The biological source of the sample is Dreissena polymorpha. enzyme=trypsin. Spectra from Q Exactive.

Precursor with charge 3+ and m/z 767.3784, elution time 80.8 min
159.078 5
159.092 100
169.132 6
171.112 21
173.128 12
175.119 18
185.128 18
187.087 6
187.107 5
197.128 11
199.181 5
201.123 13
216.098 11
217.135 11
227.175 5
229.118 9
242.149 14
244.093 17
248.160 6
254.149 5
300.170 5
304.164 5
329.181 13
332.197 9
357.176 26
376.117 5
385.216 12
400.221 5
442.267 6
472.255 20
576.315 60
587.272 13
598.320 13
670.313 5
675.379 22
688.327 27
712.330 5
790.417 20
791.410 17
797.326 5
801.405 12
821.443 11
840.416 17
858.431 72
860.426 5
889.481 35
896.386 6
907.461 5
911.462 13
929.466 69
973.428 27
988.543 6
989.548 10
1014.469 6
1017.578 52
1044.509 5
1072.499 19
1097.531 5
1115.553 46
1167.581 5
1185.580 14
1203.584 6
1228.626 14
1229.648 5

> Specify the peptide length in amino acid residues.
21 residues long.

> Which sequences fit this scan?
LGADLQMEDVLWAGLTDSHTK (confident)

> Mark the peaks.
248.160 = y2, 385.216 = y3, 472.255 = y4, 587.272 = y5, 688.327 = y6, 801.405 = y7, 858.431 = y8, 929.466 = y9, 1115.553 = y10, 1228.626 = y11, 171.112 = b2, 242.149 = b3, 357.176 = b4, 598.320 = b6, 973.428 = b9, 1072.499 = b10, 1185.580 = b11, 670.313 = y6-H2O, 840.416 = y8-H2O, 911.462 = y9-H2O, 1097.531 = y10-H2O, 712.330 = b7-NH3, 1167.581 = b11-H2O, 329.181 = a4, 201.123 = int DL-CO, 229.118 = int DL, 244.093 = int GAD, 300.170 = int LW, 376.117 = int MED, 159.092 = W immonium

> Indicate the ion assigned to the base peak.
The m/z 159.092 peak is W immonium, meaning the immonium ion of tryptophan.